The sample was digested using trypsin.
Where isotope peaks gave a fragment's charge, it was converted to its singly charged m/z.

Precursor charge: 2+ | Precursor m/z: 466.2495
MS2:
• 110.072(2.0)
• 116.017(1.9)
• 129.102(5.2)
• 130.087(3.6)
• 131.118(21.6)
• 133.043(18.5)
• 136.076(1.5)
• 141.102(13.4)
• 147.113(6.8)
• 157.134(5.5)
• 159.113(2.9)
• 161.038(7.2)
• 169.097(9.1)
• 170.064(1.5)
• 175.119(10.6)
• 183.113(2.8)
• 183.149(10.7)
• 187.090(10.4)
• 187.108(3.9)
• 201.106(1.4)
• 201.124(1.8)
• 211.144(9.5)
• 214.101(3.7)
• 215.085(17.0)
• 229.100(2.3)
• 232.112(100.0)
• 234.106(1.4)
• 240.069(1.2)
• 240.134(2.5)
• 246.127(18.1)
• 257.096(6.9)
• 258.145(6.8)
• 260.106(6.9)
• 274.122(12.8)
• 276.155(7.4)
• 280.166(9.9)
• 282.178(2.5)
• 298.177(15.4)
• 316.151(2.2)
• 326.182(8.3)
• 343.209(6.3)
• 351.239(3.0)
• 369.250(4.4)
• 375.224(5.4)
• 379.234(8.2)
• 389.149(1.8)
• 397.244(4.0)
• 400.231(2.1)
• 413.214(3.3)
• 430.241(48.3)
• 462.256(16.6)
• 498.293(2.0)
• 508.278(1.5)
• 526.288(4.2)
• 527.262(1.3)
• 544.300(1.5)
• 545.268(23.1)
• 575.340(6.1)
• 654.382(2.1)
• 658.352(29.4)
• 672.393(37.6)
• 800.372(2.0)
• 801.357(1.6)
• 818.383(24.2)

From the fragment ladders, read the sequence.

Charge 2+ and m/z 466.2495 put the neutral mass of the precursor at 930.484 Da.

y series read C-terminus first; origin at water plus a proton (19.018):
y1 147.113: +128.095 = K
y2 276.155: +129.042 = E
y3 375.224: +99.069 = V
y4 462.256: +87.032 = S
y5 575.340: +113.084 = L/I
y6 672.393: +97.053 = P
How far from the last y ion to MH+? 259.10 = a gap consistent with C(+57.02) + V, or M + Q

What the steps support is <259.10>PLSVEK; they leave the rest open. L stands for leucine or isoleucine, which have the same mass.

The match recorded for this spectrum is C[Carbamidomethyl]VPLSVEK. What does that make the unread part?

The gap of 259.10 is C[Carbamidomethyl]V, calculated 259.099.
The whole peptide comes to 930.484 Da, against 930.484 measured.

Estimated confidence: 99%
Marked peaks: y1 at 147.113, y2 at 276.155, y3 at 375.224, y4 at 462.256, y5 at 575.340, y6 at 672.393, b2 at 260.106, y1-H2O at 129.102, y1-NH3 at 130.087, y2-H2O at 258.145, y6-H2O at 654.382, a1 at 133.043, a2 at 232.112, int(PLS-H2O) at 280.166, int(PLS) at 298.177, int(SVE) at 316.151, int(VPLS) at 397.244, int(PLSVE) at 526.288